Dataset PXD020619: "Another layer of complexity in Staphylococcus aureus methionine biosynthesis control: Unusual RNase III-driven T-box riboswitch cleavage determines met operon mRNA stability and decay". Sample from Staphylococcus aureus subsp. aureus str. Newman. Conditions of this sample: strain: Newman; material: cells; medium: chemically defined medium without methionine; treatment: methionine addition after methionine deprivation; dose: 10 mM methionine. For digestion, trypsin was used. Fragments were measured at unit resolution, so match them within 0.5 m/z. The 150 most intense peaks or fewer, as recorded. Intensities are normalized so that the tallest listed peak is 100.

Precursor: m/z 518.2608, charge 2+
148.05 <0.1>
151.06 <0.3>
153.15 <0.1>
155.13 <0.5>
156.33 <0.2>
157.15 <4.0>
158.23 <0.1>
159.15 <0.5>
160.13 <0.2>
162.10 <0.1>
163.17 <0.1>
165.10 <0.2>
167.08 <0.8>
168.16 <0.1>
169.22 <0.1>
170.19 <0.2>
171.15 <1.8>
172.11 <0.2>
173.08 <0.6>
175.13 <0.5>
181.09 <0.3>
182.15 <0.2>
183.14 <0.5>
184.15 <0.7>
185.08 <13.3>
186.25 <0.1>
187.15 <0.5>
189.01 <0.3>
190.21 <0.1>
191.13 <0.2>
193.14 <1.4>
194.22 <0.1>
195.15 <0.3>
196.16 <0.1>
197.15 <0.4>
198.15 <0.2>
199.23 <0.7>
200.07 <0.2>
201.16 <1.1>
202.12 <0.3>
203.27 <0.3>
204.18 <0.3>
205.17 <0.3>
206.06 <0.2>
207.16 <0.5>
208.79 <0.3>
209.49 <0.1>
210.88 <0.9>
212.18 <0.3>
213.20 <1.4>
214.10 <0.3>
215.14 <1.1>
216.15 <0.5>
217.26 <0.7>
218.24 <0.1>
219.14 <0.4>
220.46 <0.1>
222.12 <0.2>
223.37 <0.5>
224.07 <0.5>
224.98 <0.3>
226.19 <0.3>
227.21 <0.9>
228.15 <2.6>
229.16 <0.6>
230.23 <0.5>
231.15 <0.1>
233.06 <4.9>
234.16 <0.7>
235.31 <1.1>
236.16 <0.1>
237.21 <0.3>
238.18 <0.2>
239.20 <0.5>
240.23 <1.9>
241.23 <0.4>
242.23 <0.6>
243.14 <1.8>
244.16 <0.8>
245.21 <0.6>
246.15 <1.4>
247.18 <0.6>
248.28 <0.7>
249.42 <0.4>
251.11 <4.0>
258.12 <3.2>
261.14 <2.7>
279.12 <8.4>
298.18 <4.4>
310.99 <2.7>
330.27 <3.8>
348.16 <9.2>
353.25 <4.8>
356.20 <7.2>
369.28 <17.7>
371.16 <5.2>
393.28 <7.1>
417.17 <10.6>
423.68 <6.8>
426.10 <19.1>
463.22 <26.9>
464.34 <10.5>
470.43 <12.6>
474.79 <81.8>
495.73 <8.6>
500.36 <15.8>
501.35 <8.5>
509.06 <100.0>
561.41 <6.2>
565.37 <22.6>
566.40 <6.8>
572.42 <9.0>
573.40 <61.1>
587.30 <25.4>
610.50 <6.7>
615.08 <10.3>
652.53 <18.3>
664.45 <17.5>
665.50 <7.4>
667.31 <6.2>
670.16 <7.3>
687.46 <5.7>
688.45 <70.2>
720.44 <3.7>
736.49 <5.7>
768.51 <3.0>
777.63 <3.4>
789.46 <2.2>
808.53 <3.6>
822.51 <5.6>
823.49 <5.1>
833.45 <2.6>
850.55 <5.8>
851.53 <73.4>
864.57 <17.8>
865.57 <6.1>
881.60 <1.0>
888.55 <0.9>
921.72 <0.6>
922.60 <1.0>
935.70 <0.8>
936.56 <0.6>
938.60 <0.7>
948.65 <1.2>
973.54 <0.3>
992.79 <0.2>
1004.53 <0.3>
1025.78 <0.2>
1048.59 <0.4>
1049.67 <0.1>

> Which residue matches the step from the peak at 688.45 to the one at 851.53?
The gap amounts to 163.08; the matching residue is tyrosine (Y) at residue mass 163.06.

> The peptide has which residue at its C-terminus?
R (arginine).

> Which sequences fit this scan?
SPYDGFAIR[Label:13C(6)15N(4)]
Assignment confidence: almost certain

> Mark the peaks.
| m/z | ion |
|---|---|
| 298.18 | y2 |
| 369.28 | y3 |
| 573.40 | y5 |
| 688.45 | y6 |
| 851.53 | y7 |
| 426.10 | y7^2 |
| 474.79 | y8^2 |
| 348.16 | b3 |
| 463.22 | b4 |
| 667.31 | b6 |
| 330.27 | b3-H2O |
| 720.44 | b7-H2O |
| 157.15 | a2 |
| 185.08 | b2 or y1 |
| 509.06 | precursor-H2O^2 |
| 464.34 | b4 13C |